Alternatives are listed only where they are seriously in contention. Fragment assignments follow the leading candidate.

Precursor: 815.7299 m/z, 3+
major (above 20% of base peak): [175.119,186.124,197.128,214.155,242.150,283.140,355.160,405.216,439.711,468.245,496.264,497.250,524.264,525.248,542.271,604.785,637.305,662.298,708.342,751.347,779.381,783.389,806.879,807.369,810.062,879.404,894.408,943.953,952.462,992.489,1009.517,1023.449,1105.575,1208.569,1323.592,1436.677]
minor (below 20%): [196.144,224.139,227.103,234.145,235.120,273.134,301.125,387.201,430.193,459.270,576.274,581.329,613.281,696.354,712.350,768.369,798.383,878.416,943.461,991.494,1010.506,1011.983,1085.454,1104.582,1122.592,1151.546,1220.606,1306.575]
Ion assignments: 175.119 [y1] | 637.305 [y5] | 708.342 [y6] | 779.381 [y7] | 894.408 [y8] | 1023.449 [y9] | 1151.546 [y10] | 576.274 [y10^2] | 1208.569 [y11] | 604.785 [y11^2] | 1323.592 [y12] | 662.298 [y12^2] | 1436.677 [y13] | 952.462 [y17^2] | 242.150 [b2] | 405.216 [b3] | 542.271 [b4] | 768.369 [b6] | 1009.517 [b8] | 1122.592 [b9] | 1306.575 [y12-NH3] | 943.461 [y17-H2O^2] | 943.953 [y17-NH3^2] | 1011.983 [y18-H2O^2] | 224.139 [b2-H2O] | 387.201 [b3-H2O] | 524.264 [b4-H2O] | 525.248 [b4-NH3] | 751.347 [b6-NH3] | 878.416 [b7-H2O] | 879.404 [b7-NH3] | 439.711 [b7-H2O^2] | 991.494 [b8-H2O] | 992.489 [b8-NH3] | 1104.582 [b9-H2O] | 1105.575 [b9-NH3] | 1220.606 [b10-NH3] | 214.155 [a2] | 810.062 [parent-NH3^3] | 186.124 [int(GK)] | 227.103 [int(PE)] | 235.120 [int(HP)] | 355.160 [int(PEQ)] | 430.193 [int(N(deam)GKE)] | 468.245 [int(PEQI)] | 581.329 [int(PEQII)] | 696.354 [int(PEQIIN(deam))]
Ranked matches:
- QLYHPEQIIN(deam)GKEDAANNYAR (confidence 0.99)
PTMs: deamidation on N10
Chemical formula: C106H161N31O36
Calculated mass: 2444.1721 Da
Matched intensity: 81%
Organism: Phaeodactylum tricornutum

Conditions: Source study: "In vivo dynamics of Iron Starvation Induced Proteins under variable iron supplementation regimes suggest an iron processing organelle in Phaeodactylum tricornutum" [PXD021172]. The sample was prepared from Phaeodactylum tricornutum. Sample details: material: cells. The protein sample was treated with trypsin for digestion. Instrument of acquisition: Q Exactive Plus.